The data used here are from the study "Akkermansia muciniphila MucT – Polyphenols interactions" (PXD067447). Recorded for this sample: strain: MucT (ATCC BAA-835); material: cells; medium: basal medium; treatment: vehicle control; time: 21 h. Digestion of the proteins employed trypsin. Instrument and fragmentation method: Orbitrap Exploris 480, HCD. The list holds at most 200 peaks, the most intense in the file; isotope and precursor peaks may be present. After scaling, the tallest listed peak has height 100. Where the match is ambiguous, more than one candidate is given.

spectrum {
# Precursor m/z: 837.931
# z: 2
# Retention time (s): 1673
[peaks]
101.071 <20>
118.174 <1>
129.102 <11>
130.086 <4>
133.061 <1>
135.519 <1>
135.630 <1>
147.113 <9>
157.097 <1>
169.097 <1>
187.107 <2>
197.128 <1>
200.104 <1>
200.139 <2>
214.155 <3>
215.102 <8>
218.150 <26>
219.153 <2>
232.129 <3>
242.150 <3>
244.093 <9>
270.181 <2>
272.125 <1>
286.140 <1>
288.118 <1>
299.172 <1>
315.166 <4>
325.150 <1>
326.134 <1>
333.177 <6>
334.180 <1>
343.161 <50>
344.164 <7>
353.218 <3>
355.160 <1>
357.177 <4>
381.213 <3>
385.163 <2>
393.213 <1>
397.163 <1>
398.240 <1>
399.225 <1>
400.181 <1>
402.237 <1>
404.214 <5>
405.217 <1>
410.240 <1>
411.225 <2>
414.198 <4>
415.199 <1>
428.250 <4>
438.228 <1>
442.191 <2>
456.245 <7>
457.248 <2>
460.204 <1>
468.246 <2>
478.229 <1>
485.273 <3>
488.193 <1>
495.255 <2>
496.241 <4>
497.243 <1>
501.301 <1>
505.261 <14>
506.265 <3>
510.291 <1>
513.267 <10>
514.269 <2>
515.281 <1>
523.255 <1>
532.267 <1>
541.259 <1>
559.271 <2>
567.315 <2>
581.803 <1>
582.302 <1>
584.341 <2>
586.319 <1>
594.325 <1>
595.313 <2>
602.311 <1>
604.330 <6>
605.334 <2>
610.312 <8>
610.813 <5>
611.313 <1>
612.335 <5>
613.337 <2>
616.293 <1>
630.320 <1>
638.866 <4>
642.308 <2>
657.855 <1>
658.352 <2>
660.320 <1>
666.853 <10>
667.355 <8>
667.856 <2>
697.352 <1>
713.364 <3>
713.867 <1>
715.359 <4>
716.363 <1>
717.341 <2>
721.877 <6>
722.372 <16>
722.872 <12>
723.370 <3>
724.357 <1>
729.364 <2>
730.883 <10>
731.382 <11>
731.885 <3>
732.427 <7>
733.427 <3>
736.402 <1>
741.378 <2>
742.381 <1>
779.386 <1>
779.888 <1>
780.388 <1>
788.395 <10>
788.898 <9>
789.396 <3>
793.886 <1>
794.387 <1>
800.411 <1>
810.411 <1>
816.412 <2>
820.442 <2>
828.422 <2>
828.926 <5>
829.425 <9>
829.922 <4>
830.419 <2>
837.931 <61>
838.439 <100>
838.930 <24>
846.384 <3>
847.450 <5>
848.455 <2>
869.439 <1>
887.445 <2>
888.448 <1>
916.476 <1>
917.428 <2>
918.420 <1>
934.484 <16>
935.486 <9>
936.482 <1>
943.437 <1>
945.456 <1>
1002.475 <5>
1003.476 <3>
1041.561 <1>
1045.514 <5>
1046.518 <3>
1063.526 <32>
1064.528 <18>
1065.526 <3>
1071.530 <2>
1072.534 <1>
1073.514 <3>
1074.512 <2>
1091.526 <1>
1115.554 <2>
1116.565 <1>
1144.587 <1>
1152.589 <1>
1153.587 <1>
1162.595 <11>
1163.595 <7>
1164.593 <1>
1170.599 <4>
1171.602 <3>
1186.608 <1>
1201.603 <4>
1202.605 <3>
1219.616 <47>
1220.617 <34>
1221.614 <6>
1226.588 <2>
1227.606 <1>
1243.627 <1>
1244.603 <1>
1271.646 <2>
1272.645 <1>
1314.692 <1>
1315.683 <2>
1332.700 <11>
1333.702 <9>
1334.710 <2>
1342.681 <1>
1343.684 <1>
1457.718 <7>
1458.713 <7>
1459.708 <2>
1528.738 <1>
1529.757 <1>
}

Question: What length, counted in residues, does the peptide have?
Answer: Number of residues: 16.

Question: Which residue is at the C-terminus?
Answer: Lysine [K].

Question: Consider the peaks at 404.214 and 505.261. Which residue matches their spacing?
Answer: The step is 101.047; threonine (T) has residue mass 101.048 and matches it.

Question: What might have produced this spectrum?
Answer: {"VDQLGVESDKVTADAK": "firm, 99%"}

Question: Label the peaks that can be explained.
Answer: precursor(2+) M+1 (838.439), precursor(2+) (837.931), b3 (343.161), y12 (1219.616), y12 M+1 (1220.617), y10 (1063.526), y2 (218.150), immonium Q (101.071), y10 M+1 (1064.528), y9 (934.484), y14-NH3(2+) (722.372), y5 (505.261), y14-NH3(2+) M+1 (722.872), y14(2+) M+1 (731.382), y1-H2O (129.102), y11 (1162.595), y13 (1332.700), b5 (513.267), y15(2+) (788.395), y14(2+) (730.883), y13(2+) (666.853), y15(2+) M+1 (788.898), precursor-NH3(2+) (829.425), int. DQ (244.093), y1 (147.113), y9 M+1 (935.486), y13 M+1 (1333.702), y12(2+) (610.312), b2 (215.102), y13(2+) M+1 (667.355), y7 (732.427), b14 (1457.718), b3 M+1 (344.164), b4 (456.245), y11 M+1 (1163.595), b14 M+1 (1458.713), y12 M+2 (1221.614), y6 (604.330), y3 (333.177), y14-H2O(2+) (721.877), y10-H2O (1045.514), y12(2+) M+1 (610.813), y4 (404.214), y8 (847.450), b6 (612.335), precursor-H2O(2+) (828.926), b11 (1170.599), precursor-NH3(2+) M+1 (829.922), a4 (428.250), int. DQLG (414.198), y12-H2O (1201.603), y1-NH3 (130.086), a3 (315.166), b5-NH3 (496.241), int. DQL (357.177), int. QL-CO (214.155), y5 M+1 (506.265), y10 M+2 (1065.526), y10-H2O M+1 (1046.518), a5 (485.273), y14-NH3(2+) M+2 (723.370), int. QL (242.150), b11 M+1 (1171.602), y15(2+) M+2 (789.396), y14(2+) M+2 (731.885), y7 M+1 (733.427), y12-H2O M+1 (1202.605), a2 (187.107), b7 (741.378), b5 M+1 (514.269), y8 M+1 (848.455), y2-H2O (200.139), a6 (584.341), y2 M+1 (219.153), b5-H2O (495.255), y13 M+2 (1334.710), y6 M+1 (605.334), b6-NH3 (595.313), b14(2+) (729.364), y13(2+) M+2 (667.856), b4 M+1 (457.248), precursor-NH3(2+) M+2 (830.419), int. LGV (270.181), b14 M+2 (1459.708), b10 (1071.530), b6 M+1 (613.337), b12 (1271.646), y13-NH3 (1315.683), y13-H2O (1314.692), y9 M+2 (936.482), b3-H2O (325.150), b6-H2O (594.325), b13 (1342.681), y11(2+) (581.803), y15-NH3(2+) (779.888), int. GV (157.097), y10(2+) (532.267), b12 M+1 (1272.645), int. QLG (299.172), y12(2+) M+2 (611.313), b13 M+1 (1343.684), b15 (1528.738), y11 M+2 (1164.593), y9-H2O (916.476), b3-NH3 (326.134), b9 (943.437), y6-H2O (586.319), b7 M+1 (742.381), y4 M+1 (405.217), b7-NH3 (724.357), int. QLGV (398.240), y15-NH3(2+) M+1 (780.388), int. ESDK (460.204), b10 M+1 (1072.534), y11(2+) M+1 (582.302), y11-H2O (1144.587), b11-H2O (1152.589), y15-H2O(2+) (779.386), b5-NH3 M+1 (497.243), int. DQLG M+1 (415.199), int. TAD (288.118), y3 M+1 (334.180), int. LGVE (399.225), b11-H2O M+1 (1153.587), int. GVE (286.140)

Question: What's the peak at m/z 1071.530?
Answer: m/z 1071.530 is assigned as b10, that is, the first 10 residues (VDQLGVESDK), charge 1+.

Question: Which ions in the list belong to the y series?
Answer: y1, y2, y3, y4, y5, y6, y7, y8, y9, y10, y11, y12, y13, y14 and y15.

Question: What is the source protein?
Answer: Acyl carrier protein (acpP, B2UQS2), residues 15 to 30.